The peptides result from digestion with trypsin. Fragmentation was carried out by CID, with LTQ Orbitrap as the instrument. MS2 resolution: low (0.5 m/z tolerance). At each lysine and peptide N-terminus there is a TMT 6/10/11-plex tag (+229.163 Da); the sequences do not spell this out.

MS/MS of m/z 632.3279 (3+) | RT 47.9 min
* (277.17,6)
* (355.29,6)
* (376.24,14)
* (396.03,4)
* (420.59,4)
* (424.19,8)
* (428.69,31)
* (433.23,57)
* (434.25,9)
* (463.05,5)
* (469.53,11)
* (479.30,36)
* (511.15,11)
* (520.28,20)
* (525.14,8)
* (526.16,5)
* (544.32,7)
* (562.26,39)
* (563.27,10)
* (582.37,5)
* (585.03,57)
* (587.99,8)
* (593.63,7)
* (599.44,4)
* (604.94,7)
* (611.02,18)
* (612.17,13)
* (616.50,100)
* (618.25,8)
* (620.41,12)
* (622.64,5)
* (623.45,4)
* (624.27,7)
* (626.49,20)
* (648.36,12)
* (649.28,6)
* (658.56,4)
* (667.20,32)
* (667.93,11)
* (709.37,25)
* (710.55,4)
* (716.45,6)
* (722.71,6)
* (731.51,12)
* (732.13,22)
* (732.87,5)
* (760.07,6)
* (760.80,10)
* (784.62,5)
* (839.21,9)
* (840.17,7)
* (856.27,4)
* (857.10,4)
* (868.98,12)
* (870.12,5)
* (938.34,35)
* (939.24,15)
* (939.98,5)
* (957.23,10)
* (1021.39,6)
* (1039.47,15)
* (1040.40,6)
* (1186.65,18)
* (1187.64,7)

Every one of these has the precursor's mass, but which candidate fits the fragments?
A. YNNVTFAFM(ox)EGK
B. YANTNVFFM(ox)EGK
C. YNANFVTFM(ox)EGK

Option C: YNANFVTFM(ox)EGK. Ion matches (b and y): 10 for A, 10 for B and 13 for C.

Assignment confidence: 0.99
Ion assignments:
y4 2+	355.29
y1	376.24
y5 2+	428.69
y2	433.23
y2 M+1	434.25
y6 2+ or a2	479.30
b7-H2O 2+	511.15
y3-H2O	544.32
y3	562.26
y3 M+1	563.27
b8-H2O 2+	585.03
p-H2O 3+	626.49
b9 2+	667.20
y4	709.37
y4 M+1	710.55
b10 2+	732.13
b11 2+	760.80
y5	856.27
b6	938.34
b6 M+1	939.24
b7	1039.47
b7 M+1	1040.40
b8	1186.65
b8 M+1	1187.64